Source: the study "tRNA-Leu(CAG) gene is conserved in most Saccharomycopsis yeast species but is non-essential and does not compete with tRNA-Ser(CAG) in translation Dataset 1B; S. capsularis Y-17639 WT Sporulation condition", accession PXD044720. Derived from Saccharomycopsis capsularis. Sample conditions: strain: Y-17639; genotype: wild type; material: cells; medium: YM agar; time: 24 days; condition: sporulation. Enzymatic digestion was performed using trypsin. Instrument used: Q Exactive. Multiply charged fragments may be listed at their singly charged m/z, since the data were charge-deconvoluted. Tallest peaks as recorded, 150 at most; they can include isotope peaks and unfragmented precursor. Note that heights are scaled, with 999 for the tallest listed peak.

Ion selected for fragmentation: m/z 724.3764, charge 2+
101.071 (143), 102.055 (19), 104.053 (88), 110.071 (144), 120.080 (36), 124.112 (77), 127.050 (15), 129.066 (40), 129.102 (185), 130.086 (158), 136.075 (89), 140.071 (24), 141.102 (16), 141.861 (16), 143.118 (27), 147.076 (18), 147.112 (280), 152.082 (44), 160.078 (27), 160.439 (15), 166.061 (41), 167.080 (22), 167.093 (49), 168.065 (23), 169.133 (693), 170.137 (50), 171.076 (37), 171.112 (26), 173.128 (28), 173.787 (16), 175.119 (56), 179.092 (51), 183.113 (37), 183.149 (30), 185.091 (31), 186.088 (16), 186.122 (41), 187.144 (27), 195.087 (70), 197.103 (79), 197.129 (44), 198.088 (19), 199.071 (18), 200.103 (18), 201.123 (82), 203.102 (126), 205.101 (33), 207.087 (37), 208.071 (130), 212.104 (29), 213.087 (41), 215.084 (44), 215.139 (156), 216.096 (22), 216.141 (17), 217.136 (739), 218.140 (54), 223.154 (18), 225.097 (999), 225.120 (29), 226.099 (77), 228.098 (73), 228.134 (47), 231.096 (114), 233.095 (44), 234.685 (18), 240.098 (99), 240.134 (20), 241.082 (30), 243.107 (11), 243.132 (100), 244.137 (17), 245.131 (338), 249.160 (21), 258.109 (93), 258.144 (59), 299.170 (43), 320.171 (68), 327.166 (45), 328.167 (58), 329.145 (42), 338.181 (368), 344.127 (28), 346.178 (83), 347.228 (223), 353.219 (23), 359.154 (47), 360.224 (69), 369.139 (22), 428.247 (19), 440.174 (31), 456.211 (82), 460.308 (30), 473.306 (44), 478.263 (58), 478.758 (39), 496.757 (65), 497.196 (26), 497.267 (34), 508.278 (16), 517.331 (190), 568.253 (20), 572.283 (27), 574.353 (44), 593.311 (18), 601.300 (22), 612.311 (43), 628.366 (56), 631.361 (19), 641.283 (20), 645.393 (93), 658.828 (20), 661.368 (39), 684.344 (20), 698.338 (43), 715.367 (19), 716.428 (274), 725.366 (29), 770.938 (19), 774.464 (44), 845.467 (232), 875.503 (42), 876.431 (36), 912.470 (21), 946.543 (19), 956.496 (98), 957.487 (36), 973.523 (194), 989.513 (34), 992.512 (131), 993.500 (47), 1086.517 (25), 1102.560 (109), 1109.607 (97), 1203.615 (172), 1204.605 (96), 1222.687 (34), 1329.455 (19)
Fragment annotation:
101.071 imm(Q)
102.055 imm(E)
104.053 imm(M)
129.102 y1-H2O
130.086 y1-NH3
147.112 y1
217.136 a2
218.140 a2 iso1
240.134 internal-GLS-H2O
245.131 b2
258.144 internal-GLS
299.170 internal-QGL
328.167 b3-H2O
329.145 internal-QEA
346.178 b3
347.228 y3
359.154 internal-TEQ
460.308 y4
478.263 y9-H2O²⁺
478.758 y9-NH3²⁺
517.331 y5
593.311 y11-H2O²⁺
628.366 y6-NH3
645.393 y6
658.828 y12-H2O²⁺
715.367 p-H2O²⁺
716.428 y7
845.467 y8
956.496 y9-NH3
973.523 y9
1102.560 y10
1203.615 y11
Best match: IMTEQEAQGLSLK
Confidence: 0.99
Lower-ranked matches: none close
Mods: none
Molecular formula: C61H106N16O22S
Precursor error: -0.4 ppm
Explained intensity: 39%
Precursor neutral mass: 1446.738 Da
Order taken from the database: I1-M2, S11-L12